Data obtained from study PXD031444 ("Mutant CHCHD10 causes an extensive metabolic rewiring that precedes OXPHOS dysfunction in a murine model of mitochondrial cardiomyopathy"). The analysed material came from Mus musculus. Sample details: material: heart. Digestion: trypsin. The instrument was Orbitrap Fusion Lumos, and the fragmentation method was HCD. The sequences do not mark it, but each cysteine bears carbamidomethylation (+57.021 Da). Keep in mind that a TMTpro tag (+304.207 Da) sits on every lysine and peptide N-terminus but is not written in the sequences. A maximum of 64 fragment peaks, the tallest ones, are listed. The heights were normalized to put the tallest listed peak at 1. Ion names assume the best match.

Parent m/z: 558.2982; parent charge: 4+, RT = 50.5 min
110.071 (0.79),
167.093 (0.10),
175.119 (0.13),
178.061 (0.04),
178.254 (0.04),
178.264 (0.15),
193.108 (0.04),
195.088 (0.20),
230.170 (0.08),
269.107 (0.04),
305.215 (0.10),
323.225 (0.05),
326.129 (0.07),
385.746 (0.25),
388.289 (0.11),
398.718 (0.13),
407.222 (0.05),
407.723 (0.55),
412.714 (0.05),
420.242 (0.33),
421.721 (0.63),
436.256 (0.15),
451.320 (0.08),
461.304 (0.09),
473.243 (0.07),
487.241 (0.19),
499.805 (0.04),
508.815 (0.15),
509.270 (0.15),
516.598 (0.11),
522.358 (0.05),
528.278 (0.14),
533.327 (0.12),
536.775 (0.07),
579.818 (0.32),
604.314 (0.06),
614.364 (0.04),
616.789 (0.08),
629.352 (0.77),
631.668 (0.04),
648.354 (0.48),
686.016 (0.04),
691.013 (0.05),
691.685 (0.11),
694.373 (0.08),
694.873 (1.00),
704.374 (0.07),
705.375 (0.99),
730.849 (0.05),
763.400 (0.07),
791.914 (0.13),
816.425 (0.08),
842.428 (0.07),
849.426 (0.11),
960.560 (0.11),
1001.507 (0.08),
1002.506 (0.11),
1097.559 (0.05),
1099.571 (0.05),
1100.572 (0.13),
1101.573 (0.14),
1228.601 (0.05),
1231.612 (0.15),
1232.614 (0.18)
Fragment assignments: [(110.071, "imm H"), (167.093, "internal GH-CO"), (175.119, "y1"), (195.088, "internal GH"), (269.107, "internal HM"), (305.215, "intact tag"), (326.129, "internal GHM"), (385.746, "y3 2+"), (412.714, "b5-H2O 2+"), (420.242, "b1"), (421.721, "b5 2+"), (487.241, "b6 2+"), (499.805, "y5 2+"), (509.270, "y9 3+"), (528.278, "y10 3+"), (533.327, "b2"), (536.775, "b7 2+"), (579.818, "y6 2+"), (604.314, "y12 3+"), (616.789, "b8 2+"), (629.352, "y7 2+"), (631.668, "b11 3+"), (648.354, "b3"), (686.016, "b12 3+"), (694.873, "y8 2+"), (705.375, "b4"), (730.849, "b10 2+"), (763.400, "y9 2+"), (791.914, "y10 2+"), (842.428, "b5"), (849.426, "y11 2+")]
Interpretation: DIDGHMVCLDKYR
Confidence in the match: confident
Calculated mass: 2229.1531 Da | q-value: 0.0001 | Protein: Phospholipid hydroperoxide glutathione peroxidase GPX4 (Gpx4, O70325) | Protein positions: 48-60 | Species: Mus musculus | Measured neutral mass: 2229.164 Da | Residues the ladder does not order: L9-D10